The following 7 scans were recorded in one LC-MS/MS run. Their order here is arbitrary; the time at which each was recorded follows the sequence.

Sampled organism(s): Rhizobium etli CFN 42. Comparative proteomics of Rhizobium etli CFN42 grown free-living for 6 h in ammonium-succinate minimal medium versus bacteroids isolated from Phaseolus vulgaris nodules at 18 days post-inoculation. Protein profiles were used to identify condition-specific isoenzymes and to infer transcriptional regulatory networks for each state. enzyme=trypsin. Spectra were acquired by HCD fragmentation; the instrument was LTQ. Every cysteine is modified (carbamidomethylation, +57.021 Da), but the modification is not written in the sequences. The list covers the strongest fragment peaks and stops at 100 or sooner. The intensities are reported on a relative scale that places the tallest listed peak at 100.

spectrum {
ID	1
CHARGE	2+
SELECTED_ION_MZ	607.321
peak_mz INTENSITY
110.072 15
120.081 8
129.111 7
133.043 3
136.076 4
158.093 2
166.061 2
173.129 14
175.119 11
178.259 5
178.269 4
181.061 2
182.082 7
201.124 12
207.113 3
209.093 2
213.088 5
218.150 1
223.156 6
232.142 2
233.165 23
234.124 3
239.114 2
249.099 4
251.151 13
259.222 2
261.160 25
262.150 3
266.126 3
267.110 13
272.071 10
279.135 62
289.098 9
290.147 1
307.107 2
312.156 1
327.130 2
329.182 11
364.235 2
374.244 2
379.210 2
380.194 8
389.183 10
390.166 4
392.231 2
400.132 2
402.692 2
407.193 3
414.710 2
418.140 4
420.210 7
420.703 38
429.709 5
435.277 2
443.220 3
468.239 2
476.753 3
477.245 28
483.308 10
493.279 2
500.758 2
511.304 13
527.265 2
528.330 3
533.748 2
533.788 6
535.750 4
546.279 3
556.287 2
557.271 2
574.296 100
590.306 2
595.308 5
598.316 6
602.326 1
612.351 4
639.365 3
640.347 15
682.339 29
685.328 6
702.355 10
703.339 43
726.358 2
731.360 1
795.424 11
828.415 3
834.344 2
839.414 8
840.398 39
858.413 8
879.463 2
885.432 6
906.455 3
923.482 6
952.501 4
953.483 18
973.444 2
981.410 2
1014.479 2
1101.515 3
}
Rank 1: FLLHQ[Deamidated]PSGGTR, 99%
Assignments: 574.296 y6, 279.135 y6-NH3^2+, 703.339 y7, 840.398 y8, 420.703 y8^2+, 477.245 y5, 261.160 b2, 233.165 a2, 953.483 y9, 110.072 H immonium, 640.347 b5, 511.304 b4, 267.110 int. HQ[Deamidated], 251.151 int. LH, 175.119 y1, 483.308 a4, 380.194 int. LHQ[Deamidated], 120.081 F immonium, 533.788 y10^2+, 223.156 int. LH-CO, 598.316 parent-H2O^2+, 685.328 y7-H2O, 612.351 a5, 556.287 y6-H2O, 239.114 int. HQ[Deamidated]-CO, 557.271 y6-NH3, 468.239 y9-H2O^2+, 374.244 b3, 158.093 y1-NH3, 364.235 int. LLH, 493.279 int. LLHQ[Deamidated]
Recorded at 60.0 min

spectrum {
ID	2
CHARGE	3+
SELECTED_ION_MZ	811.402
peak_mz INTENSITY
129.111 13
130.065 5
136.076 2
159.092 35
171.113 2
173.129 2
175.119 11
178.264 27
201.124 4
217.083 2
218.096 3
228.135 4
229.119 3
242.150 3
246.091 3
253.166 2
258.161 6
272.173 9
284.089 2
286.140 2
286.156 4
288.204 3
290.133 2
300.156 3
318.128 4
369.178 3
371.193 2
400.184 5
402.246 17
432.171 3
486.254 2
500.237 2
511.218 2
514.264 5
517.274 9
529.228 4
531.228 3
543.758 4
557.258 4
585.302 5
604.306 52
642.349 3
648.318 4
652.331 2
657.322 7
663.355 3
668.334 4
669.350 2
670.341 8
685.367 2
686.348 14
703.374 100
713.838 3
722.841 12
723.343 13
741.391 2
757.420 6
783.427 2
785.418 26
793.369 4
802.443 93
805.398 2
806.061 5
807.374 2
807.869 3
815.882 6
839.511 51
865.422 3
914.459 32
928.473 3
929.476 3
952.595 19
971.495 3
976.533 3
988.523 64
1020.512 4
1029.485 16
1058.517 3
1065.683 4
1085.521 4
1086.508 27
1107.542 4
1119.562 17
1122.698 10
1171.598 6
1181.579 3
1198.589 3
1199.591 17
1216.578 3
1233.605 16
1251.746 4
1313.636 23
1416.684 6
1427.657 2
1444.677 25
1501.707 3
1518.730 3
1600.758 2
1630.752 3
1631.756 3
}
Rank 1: IREDATVEN[Deamidated]GLNMWVVSDNLR, 99%
Assignments: 703.374 y6, 802.443 y7, 988.523 y8, 604.306 y5, 159.092 W immonium, 914.459 b8, 1086.508 b10, 785.418 b7, 1444.677 b13, 1313.636 b12, 1119.562 y9, 402.246 y3, 1199.591 b11, 1029.485 b9, 1233.605 y10, 686.348 b6, 723.343 b13^2+ iso1, 722.841 b13^2+, 175.119 y1, 517.274 y4, 657.322 b12^2+, 815.882 b14^2+, 1171.598 a11, 1416.684 a13, 258.161 int. WV-CO, 757.420 a7, 514.264 b4, 585.302 b5, 400.184 int. N[Deamidated]GLN, 228.135 int. LN, 668.334 b6-H2O, 648.318 b12-H2O^2+, 318.128 int. MW, 543.758 b10^2+, 286.156 int. WV, 201.124 int. TV, 971.495 y8-NH3, 246.091 int. NM, 1631.756 b14 iso1, 229.119 int. VE, 807.869 b14-NH3^2+ iso1, 1058.517 a10, 713.838 b13-H2O^2+, 218.096 int. NM-CO, 1518.730 y13, 1216.578 y10-NH3, 288.204 y2, 1181.579 b11-H2O, 865.422 b15^2+, 1501.707 y13-NH3, 432.171 int. NMW, 1630.752 b14, 173.129 int. TV-CO, 805.398 parent-H2O^3+, 486.254 y8-NH3^2+, 171.113 int. GL, 290.133 int. MW-CO, 807.374 b14-NH3^2+, 1427.657 b13-NH3, 685.367 y6-H2O, 286.140 int. N[Deamidated]GL, 253.166 b2-NH3
Recorded at 151.6 min

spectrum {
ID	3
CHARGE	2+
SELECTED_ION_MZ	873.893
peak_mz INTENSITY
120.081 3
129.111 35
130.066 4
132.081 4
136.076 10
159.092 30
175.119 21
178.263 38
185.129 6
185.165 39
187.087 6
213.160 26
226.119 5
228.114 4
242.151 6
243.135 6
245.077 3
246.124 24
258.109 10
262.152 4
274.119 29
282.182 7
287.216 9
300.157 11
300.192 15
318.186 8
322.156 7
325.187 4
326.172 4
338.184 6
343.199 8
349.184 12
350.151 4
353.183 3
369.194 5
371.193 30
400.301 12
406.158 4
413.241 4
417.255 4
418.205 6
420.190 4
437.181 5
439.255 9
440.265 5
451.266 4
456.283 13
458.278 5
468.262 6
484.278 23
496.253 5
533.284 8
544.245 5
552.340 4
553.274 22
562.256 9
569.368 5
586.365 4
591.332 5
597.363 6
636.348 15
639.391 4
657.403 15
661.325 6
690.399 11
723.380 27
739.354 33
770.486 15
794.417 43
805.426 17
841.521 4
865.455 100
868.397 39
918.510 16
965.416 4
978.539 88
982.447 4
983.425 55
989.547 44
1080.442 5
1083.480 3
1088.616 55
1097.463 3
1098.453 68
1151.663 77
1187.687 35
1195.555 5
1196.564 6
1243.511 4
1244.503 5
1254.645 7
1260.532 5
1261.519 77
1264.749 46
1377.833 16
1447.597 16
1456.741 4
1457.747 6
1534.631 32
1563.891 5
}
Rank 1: VLSWYDN[Deamidated]EWGFSSR, 99%
Assignments: 1261.519 y10, 1098.453 y9, 983.425 y8, 185.165 a2, 868.397 y7, 739.354 y6, 1534.631 y12, 159.092 W immonium, 213.160 b2, 553.274 y5, 175.119 y1, 1447.597 y11, 300.192 b3, 349.184 y3, 136.076 Y immonium, 282.182 b3-H2O, 468.262 b4-H2O, 437.181 int. SWY, 496.253 y4, 1080.442 y9-H2O, 262.152 y2, 1243.511 y10-H2O, 965.416 y8-H2O, 120.081 F immonium
Recorded at 163.5 min

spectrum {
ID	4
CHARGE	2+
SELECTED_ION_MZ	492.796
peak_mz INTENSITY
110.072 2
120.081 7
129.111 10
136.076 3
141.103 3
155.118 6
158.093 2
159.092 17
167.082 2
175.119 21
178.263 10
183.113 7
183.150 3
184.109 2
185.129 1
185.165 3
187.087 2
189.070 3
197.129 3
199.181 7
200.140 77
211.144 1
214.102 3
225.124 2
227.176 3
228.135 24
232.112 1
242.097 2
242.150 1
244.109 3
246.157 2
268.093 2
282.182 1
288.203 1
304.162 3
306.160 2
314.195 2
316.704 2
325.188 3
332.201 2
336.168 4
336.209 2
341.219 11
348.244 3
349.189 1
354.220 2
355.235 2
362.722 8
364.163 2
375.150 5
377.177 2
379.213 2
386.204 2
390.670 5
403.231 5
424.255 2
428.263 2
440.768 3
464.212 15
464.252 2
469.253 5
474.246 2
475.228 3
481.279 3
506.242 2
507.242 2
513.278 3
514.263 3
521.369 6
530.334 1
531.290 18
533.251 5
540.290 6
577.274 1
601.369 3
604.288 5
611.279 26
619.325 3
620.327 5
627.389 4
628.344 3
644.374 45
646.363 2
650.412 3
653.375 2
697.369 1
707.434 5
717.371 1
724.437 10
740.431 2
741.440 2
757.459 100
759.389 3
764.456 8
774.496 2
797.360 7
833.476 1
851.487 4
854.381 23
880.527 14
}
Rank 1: NILLQVER, 99%
Assignments: 757.459 y6, 200.140 a2, 644.374 y5, 228.135 b2, 175.119 y1, 531.290 y4, 341.219 b3, 199.181 int. IL-CO, 403.231 y3, 227.176 int. IL, 304.162 y2, 514.263 y4-NH3, 513.278 y4-H2O, 355.235 int. LLQ, 158.093 y1-NH3, 740.431 y6-NH3, 386.204 y3-NH3, 242.150 int. LQ
Recorded at 93.7 min

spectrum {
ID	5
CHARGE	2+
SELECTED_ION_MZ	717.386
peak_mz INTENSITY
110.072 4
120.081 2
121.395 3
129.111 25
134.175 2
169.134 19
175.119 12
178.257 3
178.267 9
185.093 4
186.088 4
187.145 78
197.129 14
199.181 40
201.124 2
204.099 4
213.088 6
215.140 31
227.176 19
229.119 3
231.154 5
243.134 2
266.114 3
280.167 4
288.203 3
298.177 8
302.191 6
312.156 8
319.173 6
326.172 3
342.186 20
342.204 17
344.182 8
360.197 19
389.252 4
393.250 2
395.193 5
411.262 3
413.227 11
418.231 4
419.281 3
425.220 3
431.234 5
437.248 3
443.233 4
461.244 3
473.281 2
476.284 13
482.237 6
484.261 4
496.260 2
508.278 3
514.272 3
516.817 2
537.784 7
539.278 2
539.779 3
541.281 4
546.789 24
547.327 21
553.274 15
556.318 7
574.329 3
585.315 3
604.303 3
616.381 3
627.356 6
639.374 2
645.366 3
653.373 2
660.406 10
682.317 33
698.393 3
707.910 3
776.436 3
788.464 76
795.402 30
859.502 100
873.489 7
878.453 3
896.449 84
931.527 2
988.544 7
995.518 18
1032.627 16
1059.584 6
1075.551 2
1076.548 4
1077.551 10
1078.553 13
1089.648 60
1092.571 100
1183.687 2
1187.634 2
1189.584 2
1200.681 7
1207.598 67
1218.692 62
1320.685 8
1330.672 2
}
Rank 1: ILDPVTIEAYGSR, 99%
Assignments: 1092.571 y10, 896.449 y8, 1207.598 y11, 199.181 a2, 682.317 y6, 795.402 y7, 546.789 y10^2+, 227.176 b2, 995.518 y9, 342.204 b3, 553.274 y5, 175.119 y1, 298.177 int. PVT, 312.156 int. DPV, 344.182 int. TIE, 1320.685 y12, 537.784 y10-H2O^2+, 482.237 y4, 319.173 y3, 280.167 int. PVT-H2O, 326.172 int. LDP, 411.262 int. PVTI, 604.303 y11^2+, 639.374 b6, 1075.551 y10-NH3, 1189.584 y11-H2O
Recorded at 128.6 min

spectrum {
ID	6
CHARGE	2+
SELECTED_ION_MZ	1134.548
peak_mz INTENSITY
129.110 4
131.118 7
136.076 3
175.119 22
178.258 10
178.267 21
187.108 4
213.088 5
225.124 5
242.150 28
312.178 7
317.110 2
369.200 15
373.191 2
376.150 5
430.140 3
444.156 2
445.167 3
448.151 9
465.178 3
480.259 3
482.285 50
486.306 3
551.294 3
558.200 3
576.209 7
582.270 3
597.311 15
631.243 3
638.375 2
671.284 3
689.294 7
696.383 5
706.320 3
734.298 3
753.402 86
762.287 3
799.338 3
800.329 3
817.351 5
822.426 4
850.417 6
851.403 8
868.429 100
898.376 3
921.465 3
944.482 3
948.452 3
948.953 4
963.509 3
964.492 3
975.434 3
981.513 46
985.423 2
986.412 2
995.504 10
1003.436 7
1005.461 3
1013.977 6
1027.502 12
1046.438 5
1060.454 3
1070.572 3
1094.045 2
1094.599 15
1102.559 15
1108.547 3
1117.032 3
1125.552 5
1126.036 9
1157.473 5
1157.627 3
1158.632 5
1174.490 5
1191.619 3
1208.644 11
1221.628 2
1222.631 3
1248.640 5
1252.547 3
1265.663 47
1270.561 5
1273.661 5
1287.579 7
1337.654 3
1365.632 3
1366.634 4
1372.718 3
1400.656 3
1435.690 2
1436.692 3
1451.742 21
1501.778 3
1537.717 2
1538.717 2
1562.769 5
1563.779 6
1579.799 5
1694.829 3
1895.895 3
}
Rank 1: LQMGGSDQWGNIIN[Deamidated]GVDLGHR, 99%
Assignments: 868.429 y8, 753.402 y7, 482.285 y4, 1265.663 y12, 981.513 y9, 242.150 b2, 175.119 y1, 1451.742 y13, 369.200 y3, 1094.599 y10, 597.311 y5, 1208.644 y11, 1126.036 parent-NH3^2+, 851.403 y8-NH3, 1287.579 b12, 312.178 y2, 1003.436 b9, 689.294 b7, 1563.779 y14-NH3 iso1, 850.417 y8-H2O, 1013.977 y19^2+, 1157.473 b11-NH3, 1174.490 b11, 1579.799 y14, 225.124 b2-NH3, 1248.640 y12-NH3, 1125.552 parent-H2O^2+, 1562.769 y14-NH3, 817.351 b8, 1270.561 b12-NH3, 696.383 y6, 948.953 y18^2+ iso1, 1060.454 b10, 963.509 y9-H2O, 799.338 b8-H2O, 964.492 y9-NH3, 800.329 b8-NH3, 1400.656 b13, 1895.895 y18, 948.452 y18^2+, 1191.619 y11-NH3, 1005.461 y19-NH3^2+, 671.284 b7-H2O, 1694.829 y15, 975.434 a9, 373.191 b3, 985.423 b9-H2O, 317.110 int. GGSD, 986.412 b9-NH3
Recorded at 145.7 min

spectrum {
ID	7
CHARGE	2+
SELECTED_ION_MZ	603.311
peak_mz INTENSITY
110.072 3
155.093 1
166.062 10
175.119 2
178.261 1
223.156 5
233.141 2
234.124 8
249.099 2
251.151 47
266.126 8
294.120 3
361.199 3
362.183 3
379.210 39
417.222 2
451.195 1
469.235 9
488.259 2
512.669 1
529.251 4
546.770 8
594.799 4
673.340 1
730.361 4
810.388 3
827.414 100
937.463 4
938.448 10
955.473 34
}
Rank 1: IHQPGGQANQR, 99%
Assignments: 827.414 y8, 251.151 b2, 379.210 b3, 955.473 y9, 938.448 y9-NH3, 546.770 y10^2+, 266.126 int. HQ, 223.156 a2, 594.799 parent-NH3^2+, 730.361 y7, 110.072 H immonium, 362.183 b3-NH3, 810.388 y8-NH3, 361.199 b3-H2O, 488.259 y4, 175.119 y1, 233.141 b2-H2O, 417.222 y3, 673.340 y6
Recorded at 26.7 min